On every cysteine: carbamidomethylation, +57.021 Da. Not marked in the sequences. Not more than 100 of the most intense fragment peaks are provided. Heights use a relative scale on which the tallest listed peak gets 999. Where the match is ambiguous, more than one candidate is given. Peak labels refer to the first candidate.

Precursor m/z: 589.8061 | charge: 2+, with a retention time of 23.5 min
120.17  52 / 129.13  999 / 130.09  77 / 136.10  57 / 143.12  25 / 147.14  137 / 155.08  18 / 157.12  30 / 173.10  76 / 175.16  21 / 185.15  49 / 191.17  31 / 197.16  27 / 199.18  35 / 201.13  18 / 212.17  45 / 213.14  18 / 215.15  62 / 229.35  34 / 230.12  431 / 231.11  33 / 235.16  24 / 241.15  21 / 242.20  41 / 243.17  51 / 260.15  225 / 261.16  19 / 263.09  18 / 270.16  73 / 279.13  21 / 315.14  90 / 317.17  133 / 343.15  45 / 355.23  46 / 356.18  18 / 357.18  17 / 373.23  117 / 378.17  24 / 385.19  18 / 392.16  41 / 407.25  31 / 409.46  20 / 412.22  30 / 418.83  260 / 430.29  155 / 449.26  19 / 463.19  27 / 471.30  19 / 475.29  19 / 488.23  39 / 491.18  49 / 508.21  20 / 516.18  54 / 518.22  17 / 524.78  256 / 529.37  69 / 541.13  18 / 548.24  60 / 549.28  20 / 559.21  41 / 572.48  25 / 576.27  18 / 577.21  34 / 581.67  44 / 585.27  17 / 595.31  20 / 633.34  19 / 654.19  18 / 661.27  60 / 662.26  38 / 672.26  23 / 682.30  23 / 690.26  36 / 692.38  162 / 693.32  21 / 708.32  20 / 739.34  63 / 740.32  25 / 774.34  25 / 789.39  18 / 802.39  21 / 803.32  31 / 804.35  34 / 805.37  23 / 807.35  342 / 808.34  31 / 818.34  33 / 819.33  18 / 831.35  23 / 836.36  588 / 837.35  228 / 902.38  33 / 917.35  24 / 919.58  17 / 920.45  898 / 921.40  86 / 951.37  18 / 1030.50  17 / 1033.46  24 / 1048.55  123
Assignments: 147.14 y1 +K | 260.15 y2 +L | 407.25 y3 +F | 508.21 y4 +T | 682.30 y6 +SS | 739.34 y7 +G | 836.36 y8 +P | 418.83 y8^2 | 173.10 b2 +DG | 230.12 b3 +G | 343.15 b4 +L | 129.13 y1-H2O | 242.20 y2-H2O | 243.17 y2-NH3 | 818.34 y8-H2O | 212.17 b3-H2O | 315.14 a4 | 412.22 a5 | 120.17 immonium F | 740.32 y7 isotope | 837.35 y8 isotope
Sequence: DGGLPGSSTFLK [0.99]
Modifications: none
Theoretical neutral mass: 1177.5979 Da
Matched intensity: 44%
Backbone bonds with an ion: 9 of 11
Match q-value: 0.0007
From protein: Fl(2)d-associated complex component (Flacc, Q9VWN4)
Protein positions: 745-756
Organism: Drosophila melanogaster
Neutral mass: 1177.598 Da
Stretches of unproven order: D1-G2

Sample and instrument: The study's record names Drosophila melanogaster and Homo sapiens. The study identifies INTS13 germline variants in families with an oral-facial-digital ciliopathy and tests how they affect Integrator complex assembly. These runs are affinity pull-downs from nuclear extracts of S2 cells expressing tagged wild-type INTS13, the two patient-derived INTS13 variants, or INTS15, compared with control pull-downs, to identify co-purifying Integrator subunits. Protease for the digest: trypsin. Measured on Orbitrap Fusion. MS2 resolution: low (0.5 m/z tolerance).